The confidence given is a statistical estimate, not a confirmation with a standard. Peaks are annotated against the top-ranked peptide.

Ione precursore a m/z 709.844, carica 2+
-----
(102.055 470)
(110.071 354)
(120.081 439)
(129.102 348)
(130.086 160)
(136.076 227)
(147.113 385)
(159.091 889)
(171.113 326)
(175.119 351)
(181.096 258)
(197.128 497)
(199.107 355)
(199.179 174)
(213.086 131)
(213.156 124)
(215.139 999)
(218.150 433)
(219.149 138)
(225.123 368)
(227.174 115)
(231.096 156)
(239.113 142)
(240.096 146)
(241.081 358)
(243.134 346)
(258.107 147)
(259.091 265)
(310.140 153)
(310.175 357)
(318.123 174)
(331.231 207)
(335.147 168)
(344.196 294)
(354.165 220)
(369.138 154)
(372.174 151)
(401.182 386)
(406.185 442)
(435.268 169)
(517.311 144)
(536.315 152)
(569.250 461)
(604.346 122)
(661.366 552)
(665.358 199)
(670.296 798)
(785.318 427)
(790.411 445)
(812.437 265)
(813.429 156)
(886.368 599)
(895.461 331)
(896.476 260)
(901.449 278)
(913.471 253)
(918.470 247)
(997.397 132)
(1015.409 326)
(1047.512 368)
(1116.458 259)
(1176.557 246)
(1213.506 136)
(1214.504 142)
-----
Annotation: 215.14 a2, 159.09 imm(W), 661.37 y6, 102.06 a1, 790.41 y7, 218.15 y2, 147.11 y1, 225.12 b2-18, 1047.51 y9, 129.10 y1-18, 243.13 b2, 901.45 y8-17, 918.47 y8, 1176.56 y10, 354.17 b3-18, 331.23 y3, 130.09 y1-17, 372.17 b3, 517.31 y4, 604.35 y5
Best hit: ELEEQEGSWIAK (confident)
Backbone bonds with an ion: 10 of 11
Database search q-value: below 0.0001
Neutral mass: 1417.673 Da
Order not fixed by the main ion series: E1-L2

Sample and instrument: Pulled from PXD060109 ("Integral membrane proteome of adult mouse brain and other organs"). The analysed material came from Mus musculus. Conditions of this sample: genotype: wild type; material: spleen; extract: integral membrane fraction (carbonate-extracted); time: adult. Peptides were generated by digestion with trypsin.